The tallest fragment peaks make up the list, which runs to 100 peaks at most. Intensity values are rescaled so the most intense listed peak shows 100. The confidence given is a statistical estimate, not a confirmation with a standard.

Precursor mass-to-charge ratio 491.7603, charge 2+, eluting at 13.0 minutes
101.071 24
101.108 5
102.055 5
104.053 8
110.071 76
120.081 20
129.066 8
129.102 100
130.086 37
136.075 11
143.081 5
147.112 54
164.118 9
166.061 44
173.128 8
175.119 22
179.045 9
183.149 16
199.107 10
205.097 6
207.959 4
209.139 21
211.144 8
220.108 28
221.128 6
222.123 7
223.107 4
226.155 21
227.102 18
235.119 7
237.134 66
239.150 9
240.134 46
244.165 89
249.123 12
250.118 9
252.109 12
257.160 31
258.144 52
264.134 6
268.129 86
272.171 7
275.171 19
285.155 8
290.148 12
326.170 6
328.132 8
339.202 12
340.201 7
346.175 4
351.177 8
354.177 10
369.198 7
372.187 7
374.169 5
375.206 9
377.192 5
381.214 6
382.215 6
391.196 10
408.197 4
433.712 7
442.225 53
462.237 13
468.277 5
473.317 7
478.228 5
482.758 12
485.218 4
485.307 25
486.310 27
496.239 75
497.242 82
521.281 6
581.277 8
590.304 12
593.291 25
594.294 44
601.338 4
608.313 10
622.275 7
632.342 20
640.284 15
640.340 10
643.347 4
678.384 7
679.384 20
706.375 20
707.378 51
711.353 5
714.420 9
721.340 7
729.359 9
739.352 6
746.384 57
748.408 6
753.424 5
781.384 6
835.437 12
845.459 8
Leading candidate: VHNGISMPK
Confidence: 99%
PTMs: none
Precursor error: -0.5 ppm
Bond coverage: 8 of 8
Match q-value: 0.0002
Species: Homo sapiens
Measured neutral mass: 981.506 Da
Order taken from the database: none
Peak labels: Imm-K (101.108), Imm-M (104.053), Imm-H (110.071), y1-H2O (129.102), y1-NH3 (130.086), y1 (147.112), a2 (209.139), y4-NH3²⁺ (223.107), y2-H2O (226.155), b2 (237.134), internal-GIS-H2O (240.134), y2 (244.165), internal-GIS (258.144), internal-NGI (285.155), b3 (351.177), internal-NGIS (372.187), y3 (375.206), b4 (408.197), y8-NH3²⁺ (433.712), y8²⁺ (442.225), y4 (462.237), precursor-H2O²⁺ (482.758), b5 (521.281), b6-H2O (590.304), b6 (608.313), y6 (632.342), b7-H2O (721.340), y7-NH3 (729.359), b7 (739.352), y7 (746.384)

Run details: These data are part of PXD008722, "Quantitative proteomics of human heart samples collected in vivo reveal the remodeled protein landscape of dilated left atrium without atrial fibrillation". The sample was sourced from Homo sapiens. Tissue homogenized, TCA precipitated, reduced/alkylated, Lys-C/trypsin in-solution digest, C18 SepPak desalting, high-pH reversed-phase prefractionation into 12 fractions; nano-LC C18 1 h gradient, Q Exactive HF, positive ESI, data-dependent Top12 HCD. Sample conditions: material: right atrium biopsy; clinical group: mitral valve regurgitation; fraction: 11. Digestion was done with trypsin. These are HCD spectra.